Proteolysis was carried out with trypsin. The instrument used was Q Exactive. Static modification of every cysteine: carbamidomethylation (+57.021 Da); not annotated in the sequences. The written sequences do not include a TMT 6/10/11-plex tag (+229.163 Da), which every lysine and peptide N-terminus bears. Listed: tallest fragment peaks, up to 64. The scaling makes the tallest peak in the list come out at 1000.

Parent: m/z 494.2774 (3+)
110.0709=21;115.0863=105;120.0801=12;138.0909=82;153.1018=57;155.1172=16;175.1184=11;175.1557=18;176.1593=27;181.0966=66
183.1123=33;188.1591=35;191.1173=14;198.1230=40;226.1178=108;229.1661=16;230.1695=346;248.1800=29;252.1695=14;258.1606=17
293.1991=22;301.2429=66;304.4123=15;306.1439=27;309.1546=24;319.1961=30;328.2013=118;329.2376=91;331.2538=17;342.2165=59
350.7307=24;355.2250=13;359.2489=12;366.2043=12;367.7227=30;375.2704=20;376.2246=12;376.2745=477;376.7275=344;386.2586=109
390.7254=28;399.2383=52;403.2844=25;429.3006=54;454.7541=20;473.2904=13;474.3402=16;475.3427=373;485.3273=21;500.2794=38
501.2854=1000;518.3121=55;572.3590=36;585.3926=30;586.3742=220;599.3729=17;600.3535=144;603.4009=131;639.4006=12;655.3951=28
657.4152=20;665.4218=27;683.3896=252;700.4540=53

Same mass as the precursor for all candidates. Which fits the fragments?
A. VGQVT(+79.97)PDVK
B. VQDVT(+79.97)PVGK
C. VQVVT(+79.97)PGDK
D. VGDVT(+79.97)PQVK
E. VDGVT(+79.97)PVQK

D, sequence VGDVT(+79.97)PQVK.

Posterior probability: 99%
Interpreted peaks: 376.2745 y1, 475.3427 y2, 603.4009 y3, 700.4540 y4, 350.7307 y4^2, 329.2376 b1, 386.2586 b2, 501.2854 b3, 600.3535 b4, 359.2489 y1-NH3, 585.3926 y3-H2O, 586.3742 y3-NH3, 342.2165 y4-NH3^2, 683.3896 b5-H3PO4, 301.2429 a1, 473.2904 a3, 572.3590 a4, 198.1230 PQ-CO internal, 226.1178 PQ internal, 230.1695 tag ion